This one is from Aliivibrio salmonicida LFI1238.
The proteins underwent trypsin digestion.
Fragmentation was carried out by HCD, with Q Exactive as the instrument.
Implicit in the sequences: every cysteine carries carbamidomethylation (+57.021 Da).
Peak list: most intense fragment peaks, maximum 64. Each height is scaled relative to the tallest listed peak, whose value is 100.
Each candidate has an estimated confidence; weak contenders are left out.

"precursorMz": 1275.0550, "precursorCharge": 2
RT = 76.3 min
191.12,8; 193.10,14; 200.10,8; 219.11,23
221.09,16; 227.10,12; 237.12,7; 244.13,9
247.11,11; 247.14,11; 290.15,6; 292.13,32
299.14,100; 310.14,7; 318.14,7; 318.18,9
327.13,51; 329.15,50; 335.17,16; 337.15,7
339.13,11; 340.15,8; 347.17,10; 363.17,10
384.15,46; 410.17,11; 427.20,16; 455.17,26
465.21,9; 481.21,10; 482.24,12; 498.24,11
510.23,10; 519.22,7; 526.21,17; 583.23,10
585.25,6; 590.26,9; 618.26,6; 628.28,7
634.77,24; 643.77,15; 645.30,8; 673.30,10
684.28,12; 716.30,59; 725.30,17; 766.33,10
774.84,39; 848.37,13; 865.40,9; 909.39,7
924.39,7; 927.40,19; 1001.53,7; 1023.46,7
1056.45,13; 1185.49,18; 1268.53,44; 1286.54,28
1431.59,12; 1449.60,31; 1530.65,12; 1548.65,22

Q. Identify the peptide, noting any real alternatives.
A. {"(pyro)-QDLDAGTKDEETYVFAAGYYYF": 0.99}

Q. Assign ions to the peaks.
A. internal-FA-CO = 191.12, internal-GY-CO = 193.10, internal-AAG = 200.10, internal-FA = 219.11, internal-GY = 221.09, internal-KD = 244.13, internal-VF = 247.14, internal-FAA = 290.15, internal-AGY = 292.13, internal-YY-CO = 299.14, internal-VFA = 318.18, internal-YY = 327.13, y(2) = 329.15, b(3) = 340.15, internal-FAAG = 347.17, internal-AAGY = 363.17, internal-GYY = 384.15, b(4) = 455.17, b(5) = 526.21, b(6) = 583.23, b(12)-H2O^2+ = 634.77, b(12)^2+ = 643.77, b(7) = 684.28, b(13)-H2O^2+ = 716.30, b(13)^2+ = 725.30, b(14)-NH3^2+ = 766.33, b(14)^2+ = 774.84, b(15)^2+ = 848.37, b(9)-H2O = 909.39, b(9) = 927.40, b(10) = 1056.45, b(11) = 1185.49, b(12)-H2O = 1268.53, b(12) = 1286.54, b(13)-H2O = 1431.59, b(13) = 1449.60, b(14)-H2O = 1530.65, b(14) = 1548.65

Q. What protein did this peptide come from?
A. Outer membrane protein (VSAL_I1132, B6EJ86), residues 311 to 332.

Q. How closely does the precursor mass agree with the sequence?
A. The calculated m/z is 1275.0552, so the error is -0.1 ppm.

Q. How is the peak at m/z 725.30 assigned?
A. It is b(13)^2+ at m/z 725.30: the first 13 residues (QDLDAGTKDEETY), charge 2+.

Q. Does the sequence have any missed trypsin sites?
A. The chain stayed uncut after K8, which makes 1.